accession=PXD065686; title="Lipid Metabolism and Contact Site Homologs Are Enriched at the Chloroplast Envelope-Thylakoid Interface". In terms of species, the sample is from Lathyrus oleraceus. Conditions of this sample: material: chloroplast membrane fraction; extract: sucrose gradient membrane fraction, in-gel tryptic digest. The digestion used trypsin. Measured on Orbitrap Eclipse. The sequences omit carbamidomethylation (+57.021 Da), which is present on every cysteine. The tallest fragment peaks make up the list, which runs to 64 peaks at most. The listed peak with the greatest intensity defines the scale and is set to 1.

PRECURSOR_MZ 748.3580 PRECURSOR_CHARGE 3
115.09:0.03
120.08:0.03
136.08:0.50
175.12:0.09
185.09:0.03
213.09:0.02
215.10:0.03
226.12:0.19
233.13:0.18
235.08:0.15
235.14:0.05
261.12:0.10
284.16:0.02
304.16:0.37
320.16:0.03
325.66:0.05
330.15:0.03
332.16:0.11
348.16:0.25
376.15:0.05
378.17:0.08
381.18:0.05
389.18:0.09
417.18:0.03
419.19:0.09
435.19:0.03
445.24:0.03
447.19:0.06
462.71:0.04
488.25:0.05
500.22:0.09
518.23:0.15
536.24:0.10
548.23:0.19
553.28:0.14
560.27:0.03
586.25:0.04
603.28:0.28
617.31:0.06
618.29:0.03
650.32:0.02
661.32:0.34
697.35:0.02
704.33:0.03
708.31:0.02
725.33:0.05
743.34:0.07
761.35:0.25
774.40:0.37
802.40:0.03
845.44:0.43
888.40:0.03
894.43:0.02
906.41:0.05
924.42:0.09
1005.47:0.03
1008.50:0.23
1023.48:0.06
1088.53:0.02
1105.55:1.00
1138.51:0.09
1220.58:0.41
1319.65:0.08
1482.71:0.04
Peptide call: M[Oxidation]SLSTPQYVDPYALLEDER
Certainty: high
Elemental formula: C98H151N23O35S
Matched intensity: 90%
Backbone bonds with an ion: 16 of 18
From protein: Tubulin alpha-6 chain (KIW84_065747, A0A9D4WHQ0)
Location: 188-206
Organism: Pisum sativum
Residues the ladder does not order: M1-S2, P6-Q7
Fragment assignments:
115.09:0.03 unknown
120.08:0.03 unknown
136.08:0.50 immonium Y
175.12:0.09 y(1)
185.09:0.03 internal DP-CO
213.09:0.02 internal DP
215.10:0.03 internal VD
226.12:0.19 internal PQ
233.13:0.18 internal PY-CO
235.08:0.15 b(2)
235.14:0.05 unknown
261.12:0.10 internal PY
284.16:0.02 b(3)-CH4SO
304.16:0.37 y(2)
320.16:0.03 a(3)
325.66:0.05 unknown
330.15:0.03 b(3)-H2O
332.16:0.11 internal PYA
348.16:0.25 b(3)
376.15:0.05 internal DPY
378.17:0.08 internal YVD
381.18:0.05 unknown
389.18:0.09 internal PQY
417.18:0.03 b(4)-H2O
419.19:0.09 y(3)
435.19:0.03 b(4)
445.24:0.03 internal PYAL
447.19:0.06 internal DPYA
462.71:0.04 unknown
488.25:0.05 internal PQYV
500.22:0.09 unknown
518.23:0.15 b(5)-H2O
536.24:0.10 b(5)
548.23:0.19 y(4)
553.28:0.14 y(9) 2+
560.27:0.03 unknown
586.25:0.04 unknown
603.28:0.28 internal PQYVD
617.31:0.06 unknown
618.29:0.03 unknown
650.32:0.02 unknown
661.32:0.34 y(5)
697.35:0.02 unknown
704.33:0.03 unknown
708.31:0.02 unknown
725.33:0.05 unknown
743.34:0.07 b(7)-H2O
761.35:0.25 b(7)
774.40:0.37 y(6)
802.40:0.03 unknown
845.44:0.43 y(7)
888.40:0.03 unknown
894.43:0.02 unknown
906.41:0.05 b(8)-H2O
924.42:0.09 b(8)
1005.47:0.03 b(9)-H2O
1008.50:0.23 y(8)
1023.48:0.06 b(9)
1088.53:0.02 y(9)-NH3
1105.55:1.00 y(9)
1138.51:0.09 b(10)
1220.58:0.41 y(10)
1319.65:0.08 y(11)
1482.71:0.04 y(12)